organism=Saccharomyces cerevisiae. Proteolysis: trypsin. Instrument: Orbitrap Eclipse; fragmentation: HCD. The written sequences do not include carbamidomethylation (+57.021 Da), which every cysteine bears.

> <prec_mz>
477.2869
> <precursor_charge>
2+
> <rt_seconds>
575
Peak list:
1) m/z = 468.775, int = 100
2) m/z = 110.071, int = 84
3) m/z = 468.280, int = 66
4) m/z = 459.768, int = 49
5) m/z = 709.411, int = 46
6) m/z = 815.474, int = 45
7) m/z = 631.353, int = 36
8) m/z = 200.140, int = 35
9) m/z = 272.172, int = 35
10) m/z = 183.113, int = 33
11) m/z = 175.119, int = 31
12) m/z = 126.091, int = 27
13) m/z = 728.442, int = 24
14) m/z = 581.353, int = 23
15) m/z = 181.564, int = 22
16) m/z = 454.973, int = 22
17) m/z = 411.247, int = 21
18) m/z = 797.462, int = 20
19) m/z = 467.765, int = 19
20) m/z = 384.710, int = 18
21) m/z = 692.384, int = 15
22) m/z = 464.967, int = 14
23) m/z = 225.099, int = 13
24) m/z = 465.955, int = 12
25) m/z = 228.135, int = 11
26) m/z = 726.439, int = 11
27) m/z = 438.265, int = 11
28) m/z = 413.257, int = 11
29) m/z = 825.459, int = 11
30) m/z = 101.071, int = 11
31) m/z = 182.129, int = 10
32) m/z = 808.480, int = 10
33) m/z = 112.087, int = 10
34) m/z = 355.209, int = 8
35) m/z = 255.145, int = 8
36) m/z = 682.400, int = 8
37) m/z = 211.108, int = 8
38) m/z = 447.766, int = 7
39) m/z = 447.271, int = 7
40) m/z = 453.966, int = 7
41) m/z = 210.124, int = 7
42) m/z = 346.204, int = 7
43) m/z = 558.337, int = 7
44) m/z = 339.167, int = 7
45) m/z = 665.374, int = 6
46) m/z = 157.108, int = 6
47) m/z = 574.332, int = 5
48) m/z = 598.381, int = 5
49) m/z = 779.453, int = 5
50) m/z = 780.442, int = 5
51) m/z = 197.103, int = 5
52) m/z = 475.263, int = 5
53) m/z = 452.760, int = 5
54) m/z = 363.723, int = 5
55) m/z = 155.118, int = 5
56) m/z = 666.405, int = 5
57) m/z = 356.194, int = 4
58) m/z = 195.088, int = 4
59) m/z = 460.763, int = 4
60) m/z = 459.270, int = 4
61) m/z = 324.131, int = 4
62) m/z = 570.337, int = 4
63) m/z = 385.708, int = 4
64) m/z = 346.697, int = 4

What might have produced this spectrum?
QVQK[+42.0106]RPR, 0.99

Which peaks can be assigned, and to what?
468.775	prec-NH3++
468.280	prec-H2O++
709.411	y5-NH3
200.140	a2
272.172	y2
175.119	y1
126.091	K(ac)-NH3 immonium
581.353	y4-NH3
411.247	y3-NH3
228.135	b2
726.439	y5
413.257	y6++
101.071	a1
808.480	y6-NH3
112.087	R-NH3 immonium
355.209	y5-NH3++
255.145	y2-NH3
682.400	b5
211.108	b2-NH3
210.124	b2-H2O
339.167	b3-NH3
665.374	b5-NH3
157.108	y1-H2O
598.381	y4
779.453	b6
363.723	y5++
356.194	b3